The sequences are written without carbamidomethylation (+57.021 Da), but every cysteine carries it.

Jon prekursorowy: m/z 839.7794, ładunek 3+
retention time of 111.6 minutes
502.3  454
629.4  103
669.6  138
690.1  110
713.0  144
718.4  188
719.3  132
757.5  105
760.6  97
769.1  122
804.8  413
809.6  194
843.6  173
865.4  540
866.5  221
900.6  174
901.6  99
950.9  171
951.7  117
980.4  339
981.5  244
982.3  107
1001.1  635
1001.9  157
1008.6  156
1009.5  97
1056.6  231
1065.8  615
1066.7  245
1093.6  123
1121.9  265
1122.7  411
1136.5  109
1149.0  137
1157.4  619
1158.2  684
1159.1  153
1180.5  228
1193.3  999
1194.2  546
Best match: K(+4.03)AALETVDR(+6.02)LTESLDFTDYASR(+6.02) (confidence 0.99)
Modifications: a SILAC label on K1, a heavy SILAC label on R9 and a heavy SILAC label on R22; Calculated monoisotopic mass: 2516.3099 Da; Matched intensity: 60%; Source protein: Serine/threonine-protein kinase mTOR (MTOR, P42345); Organism: Homo sapiens; Order not fixed by the main ion series: A3-L4, T6-D8, R9-E12, T17-D18, Y19-R22
Ions assigned:
y_4: 502.3
y_6: 718.4
y_7: 865.4
y_8: 980.4
y_9: 1093.6
y_10: 1180.5
y_14 2+: 843.6
y_17 2+: 1001.1
y_18 2+: 1065.8
y_20 2+: 1157.4
y_21 2+: 1193.3
b_12 2+: 669.6
b_13 2+: 713.0
b_16 2+: 900.6
b_18 2+: 1008.6
y_18-H2O 2+: 1056.6
b_14-H2O 2+: 760.6
b_17 2+ or y_16 2+: 950.9
y_7 13C: 866.5
y_8 13C: 981.5

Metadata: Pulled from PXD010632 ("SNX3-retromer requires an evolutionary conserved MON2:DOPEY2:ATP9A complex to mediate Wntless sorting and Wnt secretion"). Species sampled: Homo sapiens. The sample: strain: RPE-1; material: cell lysate; extract: GFP nanotrap immunoprecipitation; silac channels: GFP (light), GFP-SNX3 (medium), GFP-SNX12 (heavy). The digestion used trypsin. Precursors were fragmented using CID; instrument: LTQ Orbitrap Velos. MS2 resolution: low (0.5 m/z tolerance).